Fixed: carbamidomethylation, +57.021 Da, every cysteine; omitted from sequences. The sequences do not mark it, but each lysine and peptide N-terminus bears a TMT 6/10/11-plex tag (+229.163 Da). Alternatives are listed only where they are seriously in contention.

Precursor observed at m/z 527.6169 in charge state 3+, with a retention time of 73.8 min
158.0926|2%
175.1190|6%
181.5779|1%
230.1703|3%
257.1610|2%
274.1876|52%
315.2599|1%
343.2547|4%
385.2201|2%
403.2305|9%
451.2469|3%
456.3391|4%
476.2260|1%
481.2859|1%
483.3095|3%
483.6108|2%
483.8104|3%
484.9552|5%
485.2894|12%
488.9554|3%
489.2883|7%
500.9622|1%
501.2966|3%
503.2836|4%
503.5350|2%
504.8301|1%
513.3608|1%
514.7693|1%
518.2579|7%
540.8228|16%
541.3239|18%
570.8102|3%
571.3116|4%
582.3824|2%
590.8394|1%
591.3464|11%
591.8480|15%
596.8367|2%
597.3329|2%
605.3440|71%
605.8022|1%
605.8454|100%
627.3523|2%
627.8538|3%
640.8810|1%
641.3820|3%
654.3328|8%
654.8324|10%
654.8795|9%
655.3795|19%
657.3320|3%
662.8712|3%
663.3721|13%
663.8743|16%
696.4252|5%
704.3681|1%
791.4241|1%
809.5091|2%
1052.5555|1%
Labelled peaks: 158.0926 y1-NH3 | 175.1190 y1 | 230.1703 intact tag | 257.1610 y2-NH3 | 274.1876 y2 | 315.2599 a1 | 343.2547 b1 | 385.2201 y3-H2O | 403.2305 y3 | 451.2469 y7^2 | 456.3391 b2 | 483.3095 b7-H3PO4^2 | 483.8104 b7-H3PO4^2 iso1 | 513.3608 b3 | 518.2579 y4 | 540.8228 b8-H3PO4^2 | 541.3239 b8-H3PO4^2 iso1 | 570.8102 y10-H3PO4^2 | 571.3116 y10-H3PO4^2 iso1 | 582.3824 b4-H3PO4 | 605.3440 b9-H3PO4^2 | 605.8454 b9-H3PO4^2 iso1 | 654.3328 b9^2 | 654.8324 b9^2 iso1 | 654.8795 b10-H3PO4^2 | 657.3320 y5-NH3 | 696.4252 b5-H3PO4 | 809.5091 b6-H3PO4
Possible identities:
* LIGS[Phospho]NLRDEVR [0.99]
Chemical formula: C61[13C]4H115N19[15N]O23P
Bond coverage: 8 of 10
Protein's organism: Plasmodium falciparum
Neutral mass: 1579.829 Da
Order not shown by the fragments: N5-R7

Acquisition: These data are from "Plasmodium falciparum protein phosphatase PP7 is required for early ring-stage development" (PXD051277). organism=Plasmodium falciparum 3D7. Sample details: strain: 3D7 DiCre PP7-HA:loxP; material: schizonts (saponin-lysed parasite pellet); medium: RPMI 1640 with Albumax II in human erythrocytes; extract: SMOAC phosphopeptide enrichment, basic reversed-phase fractionation; tmt channels: vehicle (DMSO) vs rapamycin-induced PP7 disruption, 5 each; fraction: fraction 4. The proteins underwent trypsin digestion. Instrument: Orbitrap Eclipse, CID.